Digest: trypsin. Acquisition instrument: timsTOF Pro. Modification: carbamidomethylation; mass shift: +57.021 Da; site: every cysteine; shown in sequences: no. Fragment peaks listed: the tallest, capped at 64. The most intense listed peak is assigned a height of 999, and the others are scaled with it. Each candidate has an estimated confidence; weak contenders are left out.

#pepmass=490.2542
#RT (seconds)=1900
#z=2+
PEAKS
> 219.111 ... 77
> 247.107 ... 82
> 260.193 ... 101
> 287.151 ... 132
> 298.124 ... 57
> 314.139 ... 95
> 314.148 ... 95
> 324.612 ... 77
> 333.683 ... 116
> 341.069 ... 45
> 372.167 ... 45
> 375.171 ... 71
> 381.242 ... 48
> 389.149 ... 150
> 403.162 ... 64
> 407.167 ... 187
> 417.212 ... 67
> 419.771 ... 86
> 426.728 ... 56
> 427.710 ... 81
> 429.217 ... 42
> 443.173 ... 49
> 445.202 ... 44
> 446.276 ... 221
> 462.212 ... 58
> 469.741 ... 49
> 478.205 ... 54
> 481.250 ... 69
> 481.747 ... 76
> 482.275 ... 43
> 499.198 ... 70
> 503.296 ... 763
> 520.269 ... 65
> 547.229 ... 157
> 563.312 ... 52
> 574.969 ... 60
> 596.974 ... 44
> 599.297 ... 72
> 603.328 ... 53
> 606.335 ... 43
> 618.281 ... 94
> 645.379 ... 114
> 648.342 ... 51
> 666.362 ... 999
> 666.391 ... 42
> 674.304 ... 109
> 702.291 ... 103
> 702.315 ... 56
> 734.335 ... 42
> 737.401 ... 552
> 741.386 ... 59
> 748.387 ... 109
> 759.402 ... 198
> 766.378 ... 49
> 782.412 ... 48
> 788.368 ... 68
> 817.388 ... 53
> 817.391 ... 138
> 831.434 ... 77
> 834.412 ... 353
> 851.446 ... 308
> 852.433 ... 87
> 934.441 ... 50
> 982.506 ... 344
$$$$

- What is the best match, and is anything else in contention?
  GANAYGWLK
How sure: near certain, 99%

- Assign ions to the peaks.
  666.362,y5
503.296,y4
737.401,y6
834.412,y7-NH3
851.446,y7
446.276,y3
333.683,y5^2+
702.291,b7-H2O
260.193,y2
314.148,b4
481.747,precursor-NH3^2+
481.250,precursor-H2O^2+
478.205,int(AYGW)